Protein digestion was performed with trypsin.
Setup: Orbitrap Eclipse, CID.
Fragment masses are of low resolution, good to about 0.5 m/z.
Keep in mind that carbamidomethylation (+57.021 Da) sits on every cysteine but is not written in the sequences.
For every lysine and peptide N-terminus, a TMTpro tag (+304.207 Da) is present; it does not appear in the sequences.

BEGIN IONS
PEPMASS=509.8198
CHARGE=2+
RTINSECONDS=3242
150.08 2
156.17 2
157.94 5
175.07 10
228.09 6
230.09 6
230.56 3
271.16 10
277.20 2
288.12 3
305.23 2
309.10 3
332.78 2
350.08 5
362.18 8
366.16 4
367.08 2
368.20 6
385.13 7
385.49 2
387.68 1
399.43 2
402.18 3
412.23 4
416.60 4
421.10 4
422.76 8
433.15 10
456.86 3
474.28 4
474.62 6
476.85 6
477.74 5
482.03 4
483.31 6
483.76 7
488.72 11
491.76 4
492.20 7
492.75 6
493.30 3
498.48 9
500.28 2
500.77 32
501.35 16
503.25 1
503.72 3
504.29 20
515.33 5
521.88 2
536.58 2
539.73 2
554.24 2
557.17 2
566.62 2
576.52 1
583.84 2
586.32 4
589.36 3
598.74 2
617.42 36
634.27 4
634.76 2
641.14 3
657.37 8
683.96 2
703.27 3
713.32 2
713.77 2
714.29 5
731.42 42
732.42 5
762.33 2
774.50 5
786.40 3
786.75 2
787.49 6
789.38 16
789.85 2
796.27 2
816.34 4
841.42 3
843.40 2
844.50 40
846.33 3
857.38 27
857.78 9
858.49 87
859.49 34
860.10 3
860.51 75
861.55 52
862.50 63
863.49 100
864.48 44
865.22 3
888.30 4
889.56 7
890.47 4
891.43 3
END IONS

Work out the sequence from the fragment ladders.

At charge 2+, a precursor m/z of 509.8198 gives a neutral mass of 1017.625 Da.

y series (read from the C-terminus; start 19.018, water plus a proton):
y1 175.07: +156.05 = R
y2 288.12: +113.05 = L/I
y3 402.18: +114.06 = N
y4 515.33: +113.15 = L/I
y5 586.32: +70.99 = A
y6 657.37: +71.05 = A
From: last y ion; to: whole peptide (MH+); difference: 361.26 = G with the terminal +304.21

Starting from a proton (1.007), the b series reads from the N-terminus:
b1 362.18: +361.17 = G with the terminal +304.21
b2 433.15: +70.97 = A
b3 504.29: +71.14 = A
b4 617.42: +113.13 = L/I
b5 731.42: +114.00 = N
b6 844.50: +113.08 = L/I
Last b ion to whole peptide (MH+, less water): 156.12 = R

Peptide: GAALNLR | calculated mass: 1017.626 Da. The ladders do not distinguish L from I.

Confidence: high
Peak identities: {"175.07": "y_1", "271.16": "y_2-NH3", "288.12": "y_2", "362.18": "b_1", "402.18": "y_3", "433.15": "b_2", "500.77": "precursor-H2O++", "504.29": "b_3", "515.33": "y_4", "586.32": "y_5", "617.42": "b_4", "657.37": "y_6", "731.42": "b_5", "732.42": "b_5 iso1", "844.50": "b_6"}